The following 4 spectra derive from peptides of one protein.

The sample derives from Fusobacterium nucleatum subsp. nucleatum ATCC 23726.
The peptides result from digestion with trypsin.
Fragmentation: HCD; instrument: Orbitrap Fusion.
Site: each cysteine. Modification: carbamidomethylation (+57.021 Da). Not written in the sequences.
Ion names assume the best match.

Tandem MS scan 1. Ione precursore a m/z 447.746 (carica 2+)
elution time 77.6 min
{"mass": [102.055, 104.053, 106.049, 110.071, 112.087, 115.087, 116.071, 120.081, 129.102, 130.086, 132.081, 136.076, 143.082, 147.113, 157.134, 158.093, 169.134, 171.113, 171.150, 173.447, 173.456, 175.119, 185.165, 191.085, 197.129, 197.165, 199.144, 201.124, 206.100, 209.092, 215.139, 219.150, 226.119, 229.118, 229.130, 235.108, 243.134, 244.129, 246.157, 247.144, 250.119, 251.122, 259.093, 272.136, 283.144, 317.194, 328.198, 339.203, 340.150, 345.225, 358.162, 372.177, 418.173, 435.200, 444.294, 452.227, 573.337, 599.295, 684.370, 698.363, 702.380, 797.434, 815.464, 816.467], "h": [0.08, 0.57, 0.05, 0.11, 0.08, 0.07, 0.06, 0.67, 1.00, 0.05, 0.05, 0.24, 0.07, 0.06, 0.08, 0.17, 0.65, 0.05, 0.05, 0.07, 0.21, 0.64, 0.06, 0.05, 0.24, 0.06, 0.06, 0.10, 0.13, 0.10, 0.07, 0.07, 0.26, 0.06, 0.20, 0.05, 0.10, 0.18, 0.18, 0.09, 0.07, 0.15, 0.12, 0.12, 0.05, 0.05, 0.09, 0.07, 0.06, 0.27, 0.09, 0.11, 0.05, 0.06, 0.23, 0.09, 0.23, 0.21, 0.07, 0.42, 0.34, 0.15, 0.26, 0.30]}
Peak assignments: y1 = 175.119, y3 = 452.227, y4 = 599.295, y5 = 698.363, y6 = 797.434, b2 = 197.129, y1-NH3 = 158.093, y2-NH3 = 272.136, y3-NH3 = 435.200, a2 = 169.134, imm(R-NH3) = 112.087, imm(F) = 120.081, imm(Y) = 136.076
Possible sequences:
#1 PVVFYNR, 99%

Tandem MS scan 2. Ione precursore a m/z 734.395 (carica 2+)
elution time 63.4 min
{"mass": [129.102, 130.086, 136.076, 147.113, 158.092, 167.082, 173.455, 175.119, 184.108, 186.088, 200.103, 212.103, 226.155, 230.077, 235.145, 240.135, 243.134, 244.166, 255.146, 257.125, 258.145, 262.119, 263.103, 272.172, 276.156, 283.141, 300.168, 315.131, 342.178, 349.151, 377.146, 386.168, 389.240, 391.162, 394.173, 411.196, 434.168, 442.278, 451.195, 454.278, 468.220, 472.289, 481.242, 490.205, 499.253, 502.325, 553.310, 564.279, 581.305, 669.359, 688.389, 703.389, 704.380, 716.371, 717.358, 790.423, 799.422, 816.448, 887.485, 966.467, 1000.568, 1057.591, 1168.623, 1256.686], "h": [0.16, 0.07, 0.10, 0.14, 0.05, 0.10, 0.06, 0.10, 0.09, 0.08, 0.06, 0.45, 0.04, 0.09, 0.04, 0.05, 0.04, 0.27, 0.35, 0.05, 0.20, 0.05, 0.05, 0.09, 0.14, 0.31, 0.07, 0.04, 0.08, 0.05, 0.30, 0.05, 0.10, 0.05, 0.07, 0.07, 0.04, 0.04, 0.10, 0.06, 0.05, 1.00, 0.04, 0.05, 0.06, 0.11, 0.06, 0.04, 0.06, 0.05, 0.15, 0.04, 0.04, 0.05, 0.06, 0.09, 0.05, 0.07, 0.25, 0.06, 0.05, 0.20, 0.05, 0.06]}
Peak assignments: y1 = 147.113, y2 = 276.156, y3 = 389.240, y4 = 502.325, y6 = 688.389, y7 = 816.448, y8 = 887.485, y9 = 1000.568, y10 = 1057.591, y12 = 1256.686, b2 = 212.103, b3 = 283.141, b4 = 411.196, b5 = 468.220, b6 = 581.305, b10 = 966.467, y1-H2O = 129.102, y1-NH3 = 130.086, y2-H2O = 258.145, y7-NH3 = 799.422, y11-NH3 = 1168.623, b4-NH3 = 394.173, b5-NH3 = 451.195, b6-NH3 = 564.279, a2 = 184.108, a3 = 255.146, a6 = 553.310, internal-NA-CO = 158.092, internal-NA = 186.088, internal-AQ = 200.103, internal-EL = 243.134, internal-AQG = 257.125, internal-QGE = 315.131, internal-AQGE = 386.168
Possible sequences:
#1 PNAQGIAQGELIEK, 99%

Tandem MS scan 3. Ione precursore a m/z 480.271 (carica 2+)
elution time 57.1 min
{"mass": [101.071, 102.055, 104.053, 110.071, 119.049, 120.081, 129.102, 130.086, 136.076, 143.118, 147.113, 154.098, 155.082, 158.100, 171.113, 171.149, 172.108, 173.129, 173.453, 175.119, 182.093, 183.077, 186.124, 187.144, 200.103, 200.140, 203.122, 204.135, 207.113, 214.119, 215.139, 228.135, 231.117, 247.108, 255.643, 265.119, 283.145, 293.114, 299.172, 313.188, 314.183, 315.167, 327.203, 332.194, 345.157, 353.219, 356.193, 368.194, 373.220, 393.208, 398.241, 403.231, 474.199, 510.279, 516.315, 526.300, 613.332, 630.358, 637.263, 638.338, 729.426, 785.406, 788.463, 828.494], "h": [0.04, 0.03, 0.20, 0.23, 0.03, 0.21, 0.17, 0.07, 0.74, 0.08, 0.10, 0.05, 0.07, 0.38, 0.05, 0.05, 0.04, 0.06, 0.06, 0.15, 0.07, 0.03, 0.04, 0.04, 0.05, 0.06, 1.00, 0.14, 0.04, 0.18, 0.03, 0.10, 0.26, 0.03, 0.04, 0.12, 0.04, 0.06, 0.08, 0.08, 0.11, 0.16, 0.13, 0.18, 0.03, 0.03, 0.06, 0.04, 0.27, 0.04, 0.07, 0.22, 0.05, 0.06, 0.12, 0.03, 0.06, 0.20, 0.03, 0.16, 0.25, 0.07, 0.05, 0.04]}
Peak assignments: y1 = 147.113, y2 = 204.135, y3 = 332.194, y4 = 403.231, y5 = 516.315, y6 = 630.358, y7 = 729.426, y8 = 828.494, b2 = 231.117, y1-H2O = 129.102, y1-NH3 = 130.086, y2-H2O = 186.124, y3-H2O = 314.183, y3-NH3 = 315.167, y6-NH3 = 613.332, a2 = 203.122, internal-NLA = 299.172, internal-VVN = 313.188, internal-VNL = 327.203, internal-VNLA = 398.241, imm(Q) = 101.071, imm(M) = 104.053
Possible sequences:
#1 MVVNLAQGK, 99%

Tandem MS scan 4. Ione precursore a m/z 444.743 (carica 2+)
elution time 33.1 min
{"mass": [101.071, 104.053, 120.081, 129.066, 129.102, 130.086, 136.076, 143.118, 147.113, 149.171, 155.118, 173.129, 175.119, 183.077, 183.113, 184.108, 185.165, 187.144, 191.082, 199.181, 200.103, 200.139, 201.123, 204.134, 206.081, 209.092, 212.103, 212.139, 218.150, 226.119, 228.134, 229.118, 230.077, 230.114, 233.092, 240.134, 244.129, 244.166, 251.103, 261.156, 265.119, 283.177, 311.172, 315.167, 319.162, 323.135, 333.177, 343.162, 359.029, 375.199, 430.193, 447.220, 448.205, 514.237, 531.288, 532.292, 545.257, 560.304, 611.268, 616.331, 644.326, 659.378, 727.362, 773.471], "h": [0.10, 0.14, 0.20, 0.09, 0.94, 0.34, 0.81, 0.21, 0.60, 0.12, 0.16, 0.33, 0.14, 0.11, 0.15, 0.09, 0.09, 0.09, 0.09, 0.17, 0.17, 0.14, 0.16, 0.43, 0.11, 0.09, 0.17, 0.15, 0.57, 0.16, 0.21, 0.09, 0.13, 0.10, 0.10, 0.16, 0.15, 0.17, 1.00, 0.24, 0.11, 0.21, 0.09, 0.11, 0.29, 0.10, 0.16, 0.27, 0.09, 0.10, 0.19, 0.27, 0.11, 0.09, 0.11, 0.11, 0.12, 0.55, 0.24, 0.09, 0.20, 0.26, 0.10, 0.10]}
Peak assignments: y1 = 147.113, y2 = 218.150, y3 = 333.177, y4 = 447.220, y5 = 560.304, y6 = 659.378, b2 = 129.066, b3 = 230.114, y1-H2O = 129.102, y1-NH3 = 130.086, y2-H2O = 200.139, y2-NH3 = 201.123, y3-H2O = 315.167, y4-NH3 = 430.193, b3-H2O = 212.103, b4-H2O = 311.172, a2 = 101.071, internal-LND = 343.162
Possible sequences:
#1 AGTVLNDAK, 99%

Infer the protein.
D-galactose/methyl-galactoside binding periplasmic protein MglB (mglB, D5RD12).

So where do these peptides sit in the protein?
PVVFYNR (121-127), PNAQGIAQGELIEK (147-160), AGTVLNDAK (285-293), MVVNLAQGK (302-310).

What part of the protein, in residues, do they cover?
The peptides cover 39 of the 341 residues, i.e. 11%.